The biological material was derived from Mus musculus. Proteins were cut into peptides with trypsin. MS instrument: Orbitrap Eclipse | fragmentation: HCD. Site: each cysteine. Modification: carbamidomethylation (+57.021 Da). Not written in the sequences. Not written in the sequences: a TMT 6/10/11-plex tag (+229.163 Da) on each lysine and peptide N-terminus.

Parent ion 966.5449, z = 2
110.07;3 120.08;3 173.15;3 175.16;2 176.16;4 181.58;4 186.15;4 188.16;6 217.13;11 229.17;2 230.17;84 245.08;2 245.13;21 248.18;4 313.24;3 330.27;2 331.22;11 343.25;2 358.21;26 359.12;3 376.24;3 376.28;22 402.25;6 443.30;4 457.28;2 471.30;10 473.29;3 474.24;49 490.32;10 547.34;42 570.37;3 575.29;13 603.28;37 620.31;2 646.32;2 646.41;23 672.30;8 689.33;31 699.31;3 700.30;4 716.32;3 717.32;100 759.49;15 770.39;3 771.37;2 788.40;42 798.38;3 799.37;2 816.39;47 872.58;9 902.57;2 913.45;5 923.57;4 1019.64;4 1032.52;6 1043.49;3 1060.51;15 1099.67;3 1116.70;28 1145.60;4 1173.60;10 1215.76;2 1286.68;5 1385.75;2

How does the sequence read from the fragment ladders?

The precursor m/z of 966.5449 at charge 2+ translates to a neutral mass of 1931.075 Da.

y ions in order from the C-terminus, measured from water plus a proton (19.018):
y1 376.28: +357.26 = K(+229.16)
y2 490.32: +114.04 = N
y3 547.34: +57.02 = G
y4 646.41: +99.07 = V
y5 759.49: +113.08 = L/I
y6 872.58: +113.09 = L/I
y7 1019.64: +147.06 = F
y8 1116.70: +97.06 = P
y9 1215.76: +99.06 = V
Last y ion to MH+: 716.32 = an open gap

b ions in order from the N-terminus, measured from a proton (1.007):
b2 474.24: +473.23 = a gap that may be D + E, or M(+15.99) + P, after taking off the terminal +229.16 (this step gives no order)
b3 603.28: +129.04 = E
b4 717.32: +114.04 = N
b5 816.39: +99.07 = V
b6 913.45: +97.06 = P
b7 1060.51: +147.06 = F
b8 1173.60: +113.09 = L/I
b9 1286.68: +113.08 = L/I
b10 1385.75: +99.07 = V
Step from the last b ion to MH+ less water: 528.32 = an open gap

What the steps support is [473.23 Da]ENVPFLLVGNK; they leave the rest open. L is written for L/I.

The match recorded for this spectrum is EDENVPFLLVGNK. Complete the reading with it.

473.23: (+229.16)-ED, 473.232 by calculation
Peptide mass: 1931.077 Da (calculated).

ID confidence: 0.99
Annotation: immonium F (120.08) | PF-CO internal (217.13) | whole tag (230.17) | DE internal (245.08) | PF internal (245.13) | a1 (331.22) | PFL internal (358.21) | DEN internal (359.12) | y1 (376.28) | VPFL internal (457.28) | PFLL internal (471.30) | y2-NH3 (473.29) | b2 (474.24) | y2 (490.32) | y3 (547.34) | PFLLV internal (570.37) | a3 (575.29) | b3 (603.28) | y4 (646.41) | a4 (689.33) | b4-H2O (699.31) | b4-NH3 (700.30) | b4 (717.32) | y5 (759.49) | a5 (788.40) | b5-H2O (798.38) | b5-NH3 (799.37) | b5 (816.39) | y6 (872.58) | b6 (913.45) | y7 (1019.64) | a7 (1032.52) | b7-NH3 (1043.49) | b7 (1060.51) | y8-NH3 (1099.67) | y8 (1116.70) | a8 (1145.60) | b8 (1173.60) | y9 (1215.76) | b9 (1286.68) | b10 (1385.75)